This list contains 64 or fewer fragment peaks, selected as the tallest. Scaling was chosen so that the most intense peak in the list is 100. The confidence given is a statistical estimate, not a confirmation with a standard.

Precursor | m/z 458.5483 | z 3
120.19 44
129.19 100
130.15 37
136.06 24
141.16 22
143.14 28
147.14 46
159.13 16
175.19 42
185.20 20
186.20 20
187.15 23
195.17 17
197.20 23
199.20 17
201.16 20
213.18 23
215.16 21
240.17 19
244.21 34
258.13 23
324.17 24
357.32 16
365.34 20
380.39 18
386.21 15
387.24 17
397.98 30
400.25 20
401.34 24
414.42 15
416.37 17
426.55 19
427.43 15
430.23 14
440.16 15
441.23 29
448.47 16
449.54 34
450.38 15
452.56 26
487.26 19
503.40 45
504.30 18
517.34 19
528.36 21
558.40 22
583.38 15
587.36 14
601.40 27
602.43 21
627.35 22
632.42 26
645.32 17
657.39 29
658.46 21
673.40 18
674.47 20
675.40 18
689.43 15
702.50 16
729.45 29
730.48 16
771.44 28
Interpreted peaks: y1-18 129.19, imm(Y) 136.06, y1 147.14, a1 159.13, b1 187.15, b3^2+ 244.21, b2 324.17, y6^2+ 365.34, y3-17 387.24, b3 487.26, y4 517.34, b5-18 627.35, y5 632.42, b5 645.32, y6 729.45, y6 isotope 730.48
Top candidate: [+57.0215]-EHYASPDIQEK, 80% / other, 20%

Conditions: The sample was taken from Exaiptasia diaphana. Sample details: material: host tissue fraction (symbionts removed). Digestion of the proteins employed trypsin. MS/MS on Orbitrap Fusion Lumos, fragmentation by HCD. Fragment tolerance: 0.5 m/z.